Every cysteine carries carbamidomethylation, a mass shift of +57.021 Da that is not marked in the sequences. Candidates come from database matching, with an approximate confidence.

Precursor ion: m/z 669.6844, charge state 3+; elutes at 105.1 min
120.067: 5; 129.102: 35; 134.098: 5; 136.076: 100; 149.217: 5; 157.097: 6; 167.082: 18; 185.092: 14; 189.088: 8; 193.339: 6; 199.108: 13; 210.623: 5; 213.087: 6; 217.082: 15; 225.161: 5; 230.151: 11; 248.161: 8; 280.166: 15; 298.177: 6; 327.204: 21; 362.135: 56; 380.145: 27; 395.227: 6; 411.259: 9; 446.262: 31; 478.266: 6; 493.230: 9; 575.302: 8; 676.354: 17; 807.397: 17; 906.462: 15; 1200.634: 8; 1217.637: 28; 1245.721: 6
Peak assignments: 120.067: y1 +T | 248.161: y2 +K | 446.262: y4 +PT | 575.302: y5 +E | 676.354: y6 +T | 807.397: y7 +M | 906.462: y8 +V | 1217.637: y11 +PTI | 217.082: b2 +DT | 380.145: b3 +Y | 493.230: b4 +I | 1200.634: b11 | 230.151: y2-H2O | 362.135: b3-H2O | 189.088: a2 | 157.097: internal-PS-CO | 167.082: internal-PS-H2O | 185.092: internal-PS | 199.108: internal-PT | 280.166: internal-IPS-H2O | 298.177: internal-IPS | 327.204: internal-PTK | 395.227: internal-PSIP | 411.259: internal-IPSI | 136.076: immonium Y
Candidate sequences: {"DTYIPSIPTIVMTEPTKT": 0.99}
PTMs: none
Formula: C90H147N19O30S
Precursor mass error: +1.6 ppm
Matched intensity: 86%
Cleavages seen: 11 of 17
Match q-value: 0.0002
Taxon: Trichoplusia ni
Measured neutral mass: 2006.031 Da

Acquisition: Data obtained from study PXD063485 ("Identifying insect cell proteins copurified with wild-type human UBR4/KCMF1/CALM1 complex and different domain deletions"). The sample under study is from Trichoplusia ni. The sample: strain: High Five cells; material: purified recombinant human UBR4/KCMF1/CALM1 complex with copurified insect proteins; extract: HisTrap affinity and size-exclusion purification. Proteins were digested with Asp-N. Acquired on Orbitrap Exploris 480 with HCD.